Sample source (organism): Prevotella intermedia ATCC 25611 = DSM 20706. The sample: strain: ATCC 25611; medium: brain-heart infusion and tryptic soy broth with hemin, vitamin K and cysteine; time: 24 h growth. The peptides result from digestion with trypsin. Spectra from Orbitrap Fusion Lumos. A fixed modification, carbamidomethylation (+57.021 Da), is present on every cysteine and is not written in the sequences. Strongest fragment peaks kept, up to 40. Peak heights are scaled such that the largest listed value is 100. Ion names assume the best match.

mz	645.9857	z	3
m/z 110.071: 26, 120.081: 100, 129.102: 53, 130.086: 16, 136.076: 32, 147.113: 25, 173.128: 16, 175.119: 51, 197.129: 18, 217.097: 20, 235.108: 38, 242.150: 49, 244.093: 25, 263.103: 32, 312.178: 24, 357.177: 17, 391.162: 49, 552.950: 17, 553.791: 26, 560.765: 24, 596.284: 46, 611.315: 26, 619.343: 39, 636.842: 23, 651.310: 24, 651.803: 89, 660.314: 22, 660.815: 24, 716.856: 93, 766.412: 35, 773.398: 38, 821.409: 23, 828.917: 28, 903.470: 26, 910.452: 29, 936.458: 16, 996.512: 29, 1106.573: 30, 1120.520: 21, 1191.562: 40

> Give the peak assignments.
y1	175.119
y2	312.178
y5	619.343
y6	766.412
y7	903.470
y9	1120.520
y9++	560.765
y10	1191.562
y10++	596.284
y11++	660.314
y12++	716.856
y13++	773.398
b2	263.103
b3	391.162
y11-NH3++	651.803
y14-NH3++	828.917
a2	235.108
QL internal	242.150
DQ internal	244.093
DQL internal	357.177
H immonium	110.071
F immonium	120.081
y11++ iso1	660.815

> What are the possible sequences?
FDQLLQAGCHFGHLHR
Probability correct: 99%

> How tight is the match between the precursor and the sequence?
The error is +1.6 ppm, given a calculated m/z of 645.9847.

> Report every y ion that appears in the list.
y1, y2, y5, y6, y7, y9, y10, y11, y12 and y13.